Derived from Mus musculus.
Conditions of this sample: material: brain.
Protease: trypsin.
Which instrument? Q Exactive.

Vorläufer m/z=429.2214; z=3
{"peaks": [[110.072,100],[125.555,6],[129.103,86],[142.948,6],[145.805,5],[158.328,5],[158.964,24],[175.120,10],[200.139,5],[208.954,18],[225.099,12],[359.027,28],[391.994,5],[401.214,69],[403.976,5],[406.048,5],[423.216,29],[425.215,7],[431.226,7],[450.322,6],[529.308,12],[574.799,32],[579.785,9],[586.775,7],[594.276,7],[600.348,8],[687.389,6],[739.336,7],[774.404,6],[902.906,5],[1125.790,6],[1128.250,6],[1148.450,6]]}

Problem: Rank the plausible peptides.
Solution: HSSLSSSAKPER [near certain]

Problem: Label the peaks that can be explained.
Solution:
mz,ion
175.120,y1
401.214,y3
529.308,y4
600.348,y5
687.389,y6
774.404,y7
431.226,y8++
574.799,y11++
225.099,b2
425.215,b4
739.336,b8-H2O
423.216,parent-H2O+++
200.139,int(AK)
110.072,immonium H

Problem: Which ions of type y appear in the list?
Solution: y1, y3, y4, y5, y6, y7, y8 and y11.

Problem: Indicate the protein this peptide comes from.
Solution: Ankyrin-2 (Ank2, Q8C8R3), residues 1791 to 1802.